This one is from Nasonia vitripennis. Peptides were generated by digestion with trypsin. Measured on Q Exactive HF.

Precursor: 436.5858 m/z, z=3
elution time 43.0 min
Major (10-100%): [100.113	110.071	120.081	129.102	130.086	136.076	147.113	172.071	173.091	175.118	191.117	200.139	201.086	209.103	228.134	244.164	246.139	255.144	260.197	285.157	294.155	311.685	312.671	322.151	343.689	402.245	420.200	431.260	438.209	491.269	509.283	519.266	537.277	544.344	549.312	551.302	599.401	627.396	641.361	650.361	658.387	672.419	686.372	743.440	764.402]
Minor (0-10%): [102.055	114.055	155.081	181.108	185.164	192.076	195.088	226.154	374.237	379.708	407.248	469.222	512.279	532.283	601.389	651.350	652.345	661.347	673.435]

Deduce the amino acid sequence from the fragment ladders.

The precursor at m/z 436.5858, charge 3+, has a neutral mass of 1306.736 Da.

Take water plus a proton (19.018) as the start and read the y series from the C-terminus:
y1 147.113: +128.095 = K
y2 260.197: +113.084 = L/I
y3 374.237: +114.040 = N
y4 431.260: +57.023 = G
y5 544.344: +113.084 = L/I
y6 658.387: +114.043 = N
Intact peptide (MH+) less the final y ion: 649.36 = a stretch of undetermined residues

Starting from a proton (1.007), the b series reads from the N-terminus:
b(n) 294.155: +293.148 = a gap that may be H + R (this step gives no order)
b(n) 438.209: +144.054 = a gap that may be G + S (this step gives no order)
b(n) 537.277: +99.068 = V
b(n) 650.361: +113.084 = L/I
b(n) 764.402: +114.041 = N

What the steps support is [293.148 Da][144.054 Da]VLNLGNLK; they leave the rest open. Leu and Ile weigh the same, so both are written L.

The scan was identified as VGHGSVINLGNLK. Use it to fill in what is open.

293.148: VGH, 293.149 by calculation
144.054: GS, 144.053 by calculation
The peptide's calculated mass is 1306.736 Da.

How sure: 99%
Identified fragments:
110.071	imm. H
129.102	a2
130.086	y1-NH3
147.113	y1
172.071	internal-GN
195.088	internal-GH
200.139	internal-IN-CO
228.134	internal-IN
260.197	y2
285.157	internal-NLG
294.155	b3
374.237	y3
420.200	b5-H2O
431.260	y4
438.209	b5
509.283	a6
519.266	b6-H2O
537.277	b6
544.344	y5
641.361	y6-NH3
650.361	b7
658.387	y6
764.402	b8